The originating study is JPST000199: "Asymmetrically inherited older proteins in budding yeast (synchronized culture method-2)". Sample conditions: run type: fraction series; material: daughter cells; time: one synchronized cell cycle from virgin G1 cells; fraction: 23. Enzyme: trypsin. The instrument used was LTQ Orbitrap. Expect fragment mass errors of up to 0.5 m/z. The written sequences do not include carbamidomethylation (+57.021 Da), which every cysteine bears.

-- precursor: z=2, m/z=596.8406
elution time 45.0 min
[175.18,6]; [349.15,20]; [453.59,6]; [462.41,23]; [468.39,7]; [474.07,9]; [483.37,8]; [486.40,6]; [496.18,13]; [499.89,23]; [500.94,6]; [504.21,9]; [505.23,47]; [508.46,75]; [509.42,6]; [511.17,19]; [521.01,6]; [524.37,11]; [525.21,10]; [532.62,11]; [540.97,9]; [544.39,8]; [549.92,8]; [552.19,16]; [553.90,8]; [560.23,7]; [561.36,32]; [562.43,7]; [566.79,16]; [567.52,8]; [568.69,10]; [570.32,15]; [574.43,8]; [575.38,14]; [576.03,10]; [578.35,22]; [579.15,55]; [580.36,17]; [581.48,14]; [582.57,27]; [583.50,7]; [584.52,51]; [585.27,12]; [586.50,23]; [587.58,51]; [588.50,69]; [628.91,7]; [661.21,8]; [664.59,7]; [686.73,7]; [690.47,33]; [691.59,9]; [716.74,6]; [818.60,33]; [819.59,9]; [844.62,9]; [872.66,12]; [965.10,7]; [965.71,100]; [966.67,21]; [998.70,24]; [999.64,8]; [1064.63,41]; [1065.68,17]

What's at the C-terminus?
Arginine [R].

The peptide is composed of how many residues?
Residues: 10.

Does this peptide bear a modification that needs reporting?
None to report.

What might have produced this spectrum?
KVFQEVISSR
Est. probability: 0.99
Competing matches: none in contention

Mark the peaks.
175.18,y1
349.15,y3
462.41,y4
483.37,y8(2+)
486.40,b4-NH3
544.39,y5-NH3
561.36,y5
562.43,y5 isotope
587.58,prec-H2O(2+)
690.47,y6
691.59,y6 isotope
818.60,y7
819.59,y7 isotope
844.62,b7
965.71,y8
966.67,y8 isotope
1064.63,y9
1065.68,y9 isotope

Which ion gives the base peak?
Assignment for m/z 965.71: y8, i.e. the last 8 residues (FQEVISSR), charge 1+.